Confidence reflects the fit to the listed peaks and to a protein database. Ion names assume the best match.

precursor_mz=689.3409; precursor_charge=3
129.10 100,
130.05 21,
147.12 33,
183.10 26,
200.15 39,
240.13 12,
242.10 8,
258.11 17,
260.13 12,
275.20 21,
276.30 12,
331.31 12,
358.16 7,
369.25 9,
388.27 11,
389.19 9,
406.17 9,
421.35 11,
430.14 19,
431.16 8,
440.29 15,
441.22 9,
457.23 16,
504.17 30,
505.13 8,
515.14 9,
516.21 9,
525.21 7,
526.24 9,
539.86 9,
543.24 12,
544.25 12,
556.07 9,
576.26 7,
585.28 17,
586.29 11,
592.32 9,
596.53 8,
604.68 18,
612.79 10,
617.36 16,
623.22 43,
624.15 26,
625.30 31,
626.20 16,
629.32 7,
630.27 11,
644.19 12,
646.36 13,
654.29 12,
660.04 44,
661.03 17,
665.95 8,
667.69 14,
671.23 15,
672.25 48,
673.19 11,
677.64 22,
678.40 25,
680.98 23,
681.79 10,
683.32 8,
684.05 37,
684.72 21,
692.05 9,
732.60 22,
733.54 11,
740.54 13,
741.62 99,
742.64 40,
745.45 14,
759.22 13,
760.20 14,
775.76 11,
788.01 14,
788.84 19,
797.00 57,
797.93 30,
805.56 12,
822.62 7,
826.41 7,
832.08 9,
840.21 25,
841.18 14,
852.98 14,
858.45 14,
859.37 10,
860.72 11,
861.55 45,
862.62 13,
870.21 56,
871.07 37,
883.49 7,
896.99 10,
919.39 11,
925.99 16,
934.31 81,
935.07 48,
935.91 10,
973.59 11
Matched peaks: y(1) +K = 147.12; y(2) +K = 275.20; y(3) +L = 388.27; y(6) +NNE = 745.45; y(7) +I = 858.45; y(8) +D = 973.59; y(9)^2 +H = 556.07; y(10)^2 +N = 612.79; y(12)^2 +PC[Carbamidomethyl] = 741.62; y(13)^2 +Q = 805.56; y(14)^2 +E = 870.21; y(15)^2 +K = 934.31; y(15)^3 = 623.22; b(2) +AQ = 200.15; b(4) +KE = 457.23; b(5) +Q = 585.28; b(14)^2 = 840.21; y(1)-18 = 129.10; b(2)-17 = 183.10; precursor-18^3 = 683.32
Shortlist:
* AQKEQPC[Carbamidomethyl]NHDINNELKK	99%
Modified residues: carbamidomethylation on C7
Formula: C85H140N28O30S
Mass error: -0.1 ppm
Bonds covered: 12 of 16
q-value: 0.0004
Species: Mus musculus
Precursor neutral mass: 2065.001 Da

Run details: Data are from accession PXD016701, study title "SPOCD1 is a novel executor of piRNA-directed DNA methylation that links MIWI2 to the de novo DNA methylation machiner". Sample: Mus musculus. The sample: material: foetal testis; time: embryonic day 16.5; genotype: Spocd1 HA-tagged (Spocd1HA/+); treatment: benzonase; extract: anti-HA immunoprecipitation. Proteins were digested with trypsin. Tandem mass spectra were obtained on Orbitrap Fusion Lumos by means of HCD fragmentation. Low-resolution MS/MS; allow 0.5 m/z on fragment masses.